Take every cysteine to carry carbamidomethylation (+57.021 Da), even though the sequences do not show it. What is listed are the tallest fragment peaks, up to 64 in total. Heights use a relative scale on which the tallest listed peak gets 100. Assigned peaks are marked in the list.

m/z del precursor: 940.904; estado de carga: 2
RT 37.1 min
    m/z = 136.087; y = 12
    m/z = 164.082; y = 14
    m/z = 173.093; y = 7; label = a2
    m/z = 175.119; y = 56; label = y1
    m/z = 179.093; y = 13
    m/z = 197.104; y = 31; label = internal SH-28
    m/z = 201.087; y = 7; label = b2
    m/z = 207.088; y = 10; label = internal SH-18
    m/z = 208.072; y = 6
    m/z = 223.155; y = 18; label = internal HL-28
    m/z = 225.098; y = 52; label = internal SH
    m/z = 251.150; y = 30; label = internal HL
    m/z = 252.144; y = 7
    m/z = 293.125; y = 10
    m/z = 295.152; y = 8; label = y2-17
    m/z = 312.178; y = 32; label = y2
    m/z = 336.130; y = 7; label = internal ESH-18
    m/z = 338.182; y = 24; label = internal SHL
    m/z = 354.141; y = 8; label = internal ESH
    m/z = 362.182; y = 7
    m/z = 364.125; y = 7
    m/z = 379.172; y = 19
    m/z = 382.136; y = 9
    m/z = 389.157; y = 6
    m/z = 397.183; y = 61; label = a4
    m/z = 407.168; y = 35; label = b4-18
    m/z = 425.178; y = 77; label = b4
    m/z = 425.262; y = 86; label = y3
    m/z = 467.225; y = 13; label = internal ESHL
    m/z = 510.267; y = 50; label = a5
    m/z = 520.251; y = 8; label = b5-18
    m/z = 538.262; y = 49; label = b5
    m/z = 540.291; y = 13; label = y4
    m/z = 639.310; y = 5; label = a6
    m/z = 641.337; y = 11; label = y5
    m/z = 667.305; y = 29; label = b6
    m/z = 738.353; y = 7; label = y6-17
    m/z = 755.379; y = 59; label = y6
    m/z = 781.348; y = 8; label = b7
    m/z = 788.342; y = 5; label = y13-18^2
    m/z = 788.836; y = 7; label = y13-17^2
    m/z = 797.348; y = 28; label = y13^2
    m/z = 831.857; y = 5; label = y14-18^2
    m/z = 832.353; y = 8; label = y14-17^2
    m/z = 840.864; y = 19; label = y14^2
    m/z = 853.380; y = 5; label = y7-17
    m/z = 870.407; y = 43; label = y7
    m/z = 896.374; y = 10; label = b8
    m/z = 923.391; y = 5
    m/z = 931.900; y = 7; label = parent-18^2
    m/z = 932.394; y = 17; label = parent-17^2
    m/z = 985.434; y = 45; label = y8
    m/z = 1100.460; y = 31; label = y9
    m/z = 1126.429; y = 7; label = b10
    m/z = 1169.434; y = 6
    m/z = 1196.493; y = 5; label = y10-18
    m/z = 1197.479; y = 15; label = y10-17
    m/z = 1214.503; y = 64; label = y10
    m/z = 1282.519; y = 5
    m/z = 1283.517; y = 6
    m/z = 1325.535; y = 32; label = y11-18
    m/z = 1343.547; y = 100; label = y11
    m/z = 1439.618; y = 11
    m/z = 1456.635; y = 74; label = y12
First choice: AESHLENDDDNTDIHR
P(correct): 0.99
Modified residues: none | Theoretical neutral mass: 1879.7933 Da | Share of listed intensity explained: 90% | Bonds covered: 14 of 15 | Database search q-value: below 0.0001 | Protein match: ATP synthase epsilon chain (atpC, P63664) | Taxon: Staphylococcus aureus | Order taken from the database: A1-E2

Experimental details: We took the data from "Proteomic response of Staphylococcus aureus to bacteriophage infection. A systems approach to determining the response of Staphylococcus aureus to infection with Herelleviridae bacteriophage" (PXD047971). Organism: Staphylococcus aureus. Proteolytic enzyme: trypsin. These spectra were measured on Q Exactive HF.